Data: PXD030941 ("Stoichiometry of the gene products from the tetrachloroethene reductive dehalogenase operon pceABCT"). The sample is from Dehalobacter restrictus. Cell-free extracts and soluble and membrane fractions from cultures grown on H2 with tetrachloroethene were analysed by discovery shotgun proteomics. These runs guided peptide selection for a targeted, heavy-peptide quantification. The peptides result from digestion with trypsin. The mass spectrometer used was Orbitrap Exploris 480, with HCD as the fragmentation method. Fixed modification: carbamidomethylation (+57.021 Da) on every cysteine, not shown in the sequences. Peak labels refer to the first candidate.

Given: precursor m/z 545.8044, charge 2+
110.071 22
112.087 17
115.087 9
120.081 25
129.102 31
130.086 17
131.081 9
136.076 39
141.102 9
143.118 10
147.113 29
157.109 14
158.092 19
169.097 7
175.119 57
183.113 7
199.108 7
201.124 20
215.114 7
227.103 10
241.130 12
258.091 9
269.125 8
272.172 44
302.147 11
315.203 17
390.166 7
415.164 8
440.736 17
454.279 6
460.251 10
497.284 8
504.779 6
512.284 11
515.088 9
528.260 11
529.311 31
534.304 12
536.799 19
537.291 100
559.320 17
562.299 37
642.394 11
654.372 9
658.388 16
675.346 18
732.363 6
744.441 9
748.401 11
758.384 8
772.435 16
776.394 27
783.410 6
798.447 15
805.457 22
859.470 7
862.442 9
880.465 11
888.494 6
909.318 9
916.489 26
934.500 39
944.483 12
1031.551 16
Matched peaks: R-NH3 immonium at 112.087 | Y immonium at 136.076 | y1-H2O at 157.109 | y1-NH3 at 158.092 | y1 at 175.119 | internal LS-H2O at 183.113 | internal LS at 201.124 | y2-NH3 at 215.114 | b2-NH3 at 269.125 | y3-NH3 at 302.147 | y5-NH3 at 512.284 | y5 at 529.311 | a4 at 534.304 | precursor-H2O++ at 536.799 | precursor-NH3++ at 537.291 | b4 at 562.299 | y6 at 642.394 | a6 at 744.441 | b6 at 772.435 | y7 at 805.457 | b7 at 859.470 | a8 at 888.494 | b8 at 916.489 | y8 at 934.500
Ranking: {"REYIPLSGR": 0.99}
Formula: C48H79N15O14
Calculated mass: 1089.5931 Da
Bonds covered: 7 of 8
Species: Dehalobacter restrictus
Precursor neutral mass: 1089.594 Da
Order taken from the database: P5-L6
Further peaks fit a co-eluting peptide: RFELETPAK (2+), giving y1 at 147.113 | y3 at 315.203 | b5 at 675.346 | b6 at 776.394 | b8 at 944.483